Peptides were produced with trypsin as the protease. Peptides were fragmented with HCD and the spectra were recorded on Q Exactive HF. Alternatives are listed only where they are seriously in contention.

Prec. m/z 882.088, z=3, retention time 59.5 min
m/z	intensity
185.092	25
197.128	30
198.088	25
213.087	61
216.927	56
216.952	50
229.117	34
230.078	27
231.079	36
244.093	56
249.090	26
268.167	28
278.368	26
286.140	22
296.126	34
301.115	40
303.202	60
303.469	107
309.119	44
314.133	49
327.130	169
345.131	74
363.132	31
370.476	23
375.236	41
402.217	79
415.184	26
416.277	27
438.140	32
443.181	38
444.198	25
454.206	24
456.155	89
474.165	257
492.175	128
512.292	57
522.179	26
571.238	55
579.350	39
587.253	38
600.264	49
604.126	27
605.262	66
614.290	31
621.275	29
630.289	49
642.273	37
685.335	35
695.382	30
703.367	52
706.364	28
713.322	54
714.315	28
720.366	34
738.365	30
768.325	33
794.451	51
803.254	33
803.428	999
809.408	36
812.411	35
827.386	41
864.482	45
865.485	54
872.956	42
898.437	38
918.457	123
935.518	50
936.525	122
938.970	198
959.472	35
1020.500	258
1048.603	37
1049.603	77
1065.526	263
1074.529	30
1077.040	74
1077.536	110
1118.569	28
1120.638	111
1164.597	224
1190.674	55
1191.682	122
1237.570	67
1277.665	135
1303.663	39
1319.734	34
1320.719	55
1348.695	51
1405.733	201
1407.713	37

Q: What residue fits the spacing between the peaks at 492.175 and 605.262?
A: The gap comes to 113.087. The residue that fits is leucine or isoleucine (L/I), residue mass 113.084.

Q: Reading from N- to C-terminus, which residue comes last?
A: R, that is, arginine.

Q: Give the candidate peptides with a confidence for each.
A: (ac)-SGGTM(ox)LYGGDEIGALVFDPGHHSLR - confident, 99%

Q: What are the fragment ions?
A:
185.092 int. DP-CO
213.087 int. DP
230.078 int. GGD
231.079 int. TM(ox)-H2O
244.093 b3
249.090 int. TM(ox)
327.130 b4-H2O
363.132 int. GGTM(ox)
375.236 y3
402.217 y7²⁺
415.184 int. GDEI
474.165 b5-H2O
492.175 b5
512.292 y4
587.253 b6-H2O
605.262 b6
703.367 y13²⁺
706.364 y6
768.325 b7
803.428 y7
918.457 y8
938.970 y18²⁺
1020.500 y19²⁺
1065.526 y9
1077.040 y20²⁺
1077.536 y20²⁺ isotope
1164.597 y10
1277.665 y11
1348.695 y12
1405.733 y13

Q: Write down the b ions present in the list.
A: b3, b5, b6 and b7.

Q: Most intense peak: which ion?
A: The peak at m/z 803.428 is assigned to y7, which represents the last 7 residues (PGHHSLR), charge 1+.